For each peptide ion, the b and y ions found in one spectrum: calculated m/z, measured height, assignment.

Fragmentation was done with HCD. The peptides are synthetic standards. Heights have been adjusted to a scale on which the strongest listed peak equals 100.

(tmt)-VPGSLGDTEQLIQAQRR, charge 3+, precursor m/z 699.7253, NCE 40
175.12 53 y1
265.66 2 y4^2
329.24 90 b1
329.69 3 y5^2
331.22 4 y2
386.23 5 y6^2
426.29 1 b2
442.77 4 y7^2
459.28 3 y3
483.31 9 b3
506.80 16 y8^2
530.32 6 y4
570.34 35 b4
621.85 74 y10^2
658.37 9 y5
679.36 3 y11^2
683.43 16 b5
707.87 7 y12^2
740.45 9 b6
764.42 6 y13^2
771.46 8 y6
807.93 6 y14^2
836.44 12 y15^2
855.48 31 b7
884.97 100 y16^2
956.53 8 b8
962.03 4 b16^2
1012.60 5 y8
1085.57 15 b9
1141.64 2 y9
1213.63 8 b10
1242.69 5 y10
1326.71 2 b11
1414.74 2 y12

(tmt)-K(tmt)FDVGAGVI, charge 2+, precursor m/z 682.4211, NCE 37
132.10 3 y1
231.17 3 y2
474.80 8 b4^2
503.31 24 b5^2
538.83 32 b6^2
567.34 100 b7^2
587.43 4 b1
616.87 19 b8^2
849.52 6 b3
948.59 2 b4
1005.61 2 b5
1076.65 3 b6
1133.67 5 b7

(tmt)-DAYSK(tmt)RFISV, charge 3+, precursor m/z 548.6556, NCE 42
118.09 19 y1
205.12 53 y2
318.20 1 y3
345.20 83 b1
416.23 100 b2
489.82 6 y6^2
512.30 60 b5^2
533.33 10 y7^2
579.30 39 b3
590.35 3 b6^2
614.87 8 y8^2
621.37 8 y5
650.38 64 y9^2
663.88 7 b7^2
666.33 8 b4
720.42 1 b8^2
1065.66 1 y7

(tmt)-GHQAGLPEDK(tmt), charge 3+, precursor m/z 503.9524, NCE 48
212.63 17 b2^2
276.66 68 b3^2
287.19 23 b1
312.18 20 b4^2
340.69 14 b5^2
359.20 3 y4^2
376.28 49 y1
424.25 100 b2
491.30 29 y2
552.31 24 b3
620.35 31 y3
623.35 16 b4
680.37 21 b5
717.40 22 y4

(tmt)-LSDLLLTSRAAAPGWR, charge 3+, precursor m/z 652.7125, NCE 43
175.12 81 y1
258.14 3 y4^2
343.25 21 b1
361.20 5 y2
418.22 5 y3
430.29 8 b2
442.75 2 y8^2
486.26 7 y9^2
515.27 35 y4
536.79 4 y10^2
545.31 100 b3
586.31 14 y5
593.33 4 y11^2
614.88 8 b9^2
649.87 4 y12^2
650.40 6 b10^2
657.35 19 y6
658.40 65 b4
685.91 16 b11^2
706.41 32 y13^2
721.43 15 b12^2
728.38 29 y7
763.93 3 y14^2
769.96 3 b13^2
771.48 45 b5
798.47 15 b14^2
807.44 11 y15^2
884.57 11 b6
891.51 8 b15^2
985.61 2 b7
1441.86 1 b12

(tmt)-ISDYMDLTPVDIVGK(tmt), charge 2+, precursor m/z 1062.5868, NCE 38
343.25 44 b1
376.28 46 y1
430.29 21 b2
433.30 78 y2
532.37 42 y3
545.31 100 b3
645.45 47 y4
708.38 26 b4
760.48 15 y5
839.42 13 b5
954.44 71 b6
956.60 47 y7
1057.65 11 y8
1067.53 22 b7
1168.58 22 b8
1364.70 2 b10
1479.72 4 b11

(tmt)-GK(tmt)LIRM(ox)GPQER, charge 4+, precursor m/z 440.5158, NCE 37
175.12 84 y1
265.14 18 y4^2
293.65 4 y5^2
304.16 13 y2
322.73 29 b2^2
342.91 27 b5^3
379.27 100 b3^2
410.93 7 b7^3
432.22 20 y3
435.81 60 b4^2
528.98 4 b10^3
529.27 42 y4
586.29 56 y5